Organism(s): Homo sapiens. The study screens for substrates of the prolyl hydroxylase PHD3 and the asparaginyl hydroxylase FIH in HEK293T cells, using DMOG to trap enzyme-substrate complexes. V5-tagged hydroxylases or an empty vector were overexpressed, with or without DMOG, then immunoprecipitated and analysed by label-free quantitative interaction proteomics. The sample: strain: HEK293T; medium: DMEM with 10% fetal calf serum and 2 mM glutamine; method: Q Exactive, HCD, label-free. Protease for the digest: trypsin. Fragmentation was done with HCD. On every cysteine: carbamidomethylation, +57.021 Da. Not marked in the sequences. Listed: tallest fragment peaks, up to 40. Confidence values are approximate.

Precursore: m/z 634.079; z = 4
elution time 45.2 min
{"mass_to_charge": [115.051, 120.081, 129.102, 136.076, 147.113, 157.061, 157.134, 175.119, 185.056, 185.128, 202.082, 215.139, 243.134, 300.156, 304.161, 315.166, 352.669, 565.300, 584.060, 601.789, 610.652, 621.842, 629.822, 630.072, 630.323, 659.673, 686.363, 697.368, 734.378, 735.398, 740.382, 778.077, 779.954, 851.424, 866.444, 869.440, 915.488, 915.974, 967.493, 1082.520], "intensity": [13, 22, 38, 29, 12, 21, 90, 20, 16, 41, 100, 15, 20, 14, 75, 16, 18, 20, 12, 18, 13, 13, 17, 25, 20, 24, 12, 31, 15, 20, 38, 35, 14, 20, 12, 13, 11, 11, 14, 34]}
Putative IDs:
- SNLELFKEELKQIQEERDER (90%)
Mods: none
Monoisotopic mass: 2532.2820 Da
Protein match: U2 snRNP-associated SURP motif-containing protein (U2SURP, O15042)
Neutral mass: 2532.287 Da
Residues whose order the peaks leave open: S1-N2, F6-K7, E8-K11, Q12-E15, E16-D18
Interpreted peaks: [(202.08, "b2"), (304.16, "y2"), (740.38, "y17^3"), (778.08, "y18^3"), (697.37, "y16^3"), (630.07, "p-NH3^4 isotope"), (659.67, "y15^3"), (120.08, "F immonium"), (630.32, "p-NH3^4 2nd isotope"), (851.42, "y13^2"), (175.12, "y1"), (243.13, "int LE"), (601.79, "y9^2"), (352.67, "y5^2"), (629.82, "p-NH3^4"), (315.17, "b3"), (185.06, "b2-NH3"), (215.14, "int LE-CO"), (915.49, "b15^2")]